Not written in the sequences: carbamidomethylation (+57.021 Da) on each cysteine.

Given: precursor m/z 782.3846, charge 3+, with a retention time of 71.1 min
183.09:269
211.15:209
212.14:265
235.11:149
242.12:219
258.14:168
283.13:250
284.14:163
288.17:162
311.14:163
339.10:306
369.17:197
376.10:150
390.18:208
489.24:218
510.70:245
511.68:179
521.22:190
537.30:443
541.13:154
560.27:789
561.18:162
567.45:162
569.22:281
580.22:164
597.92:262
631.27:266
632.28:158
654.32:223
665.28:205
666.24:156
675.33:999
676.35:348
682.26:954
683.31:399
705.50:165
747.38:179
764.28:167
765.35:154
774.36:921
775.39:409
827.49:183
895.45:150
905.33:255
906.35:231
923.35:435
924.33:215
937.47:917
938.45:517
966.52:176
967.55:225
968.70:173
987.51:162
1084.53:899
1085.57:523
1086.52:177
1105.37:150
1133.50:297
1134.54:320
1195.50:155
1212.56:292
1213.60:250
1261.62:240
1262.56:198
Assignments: 376.10 (y3+); 390.18 (b7++); 489.24 (y4+); 510.70 (b10++); 560.27 (y5+); 561.18 (y5+ isotope); 567.45 (b11++); 569.22 (b5+); 597.92 (y10-H2O++); 631.27 (b12++); 654.32 (y11-H2O++ or a6+); 665.28 (b6-NH3+); 675.33 (y6+); 676.35 (y6+ isotope); 682.26 (b6+); 683.31 (b6+ isotope); 774.36 (y7+); 775.39 (y7+ isotope); 905.33 (b9-H2O+); 923.35 (b9+); 924.33 (b9+ isotope); 937.47 (y8+); 938.45 (y8+ isotope); 1084.53 (y9+); 1085.57 (y9+ isotope); 1133.50 (b11+); 1195.50 (y10-NH3+); 1212.56 (y10+); 1213.60 (y10+ isotope); 1261.62 (b12+); 1262.56 (b12+ isotope)
Proposed sequence: YD[Dehydrated]GNHIPGSPLQFYVDAINSR - 80%

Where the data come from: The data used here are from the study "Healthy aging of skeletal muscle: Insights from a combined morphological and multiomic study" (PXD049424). Species sampled: Homo sapiens. Sample details: material: skeletal muscle biopsy; clinical group: healthy (no neuromuscular disorder); extract: whole tissue protein lysate, tryptic digest. Enzyme: trypsin. Note that the data were acquired on Orbitrap Fusion Lumos with HCD fragmentation. Expect fragment mass errors of up to 0.5 m/z.